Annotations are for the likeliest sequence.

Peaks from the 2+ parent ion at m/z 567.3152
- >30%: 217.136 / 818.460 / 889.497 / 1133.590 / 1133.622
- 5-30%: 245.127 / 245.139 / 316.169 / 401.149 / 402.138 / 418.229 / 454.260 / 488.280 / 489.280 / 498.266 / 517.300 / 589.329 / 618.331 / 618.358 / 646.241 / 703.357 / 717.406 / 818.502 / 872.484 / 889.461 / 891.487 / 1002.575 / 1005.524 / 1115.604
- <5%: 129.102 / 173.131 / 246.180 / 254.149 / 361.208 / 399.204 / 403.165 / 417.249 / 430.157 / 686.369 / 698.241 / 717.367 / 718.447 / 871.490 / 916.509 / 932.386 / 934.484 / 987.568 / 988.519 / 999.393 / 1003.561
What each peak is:
y2 +VK	246.180
y3 +D	361.208
y4 +G	418.229
y5 +V	517.300
y7 +VT	717.406
y8 +T	818.460
y9 +A	889.497
y10 +I	1002.575
b3 +MIA	316.169
y1-H2O	129.102
y9-H2O	871.490
b4-H2O	399.204
a2	217.136
p	1133.622
Proposed sequence: MIATVTVGDVK 99%
Backbone bonds with an ion: 8 of 10

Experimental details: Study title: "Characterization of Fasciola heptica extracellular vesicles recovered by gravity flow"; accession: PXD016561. Derived from Fasciola hepatica. Conditions of this sample: material: extracellular vesicles from excretory-secretory products; time: adult stage, 5 h culture; extract: gravity flow dialysis isolation. The peptides result from digestion with trypsin.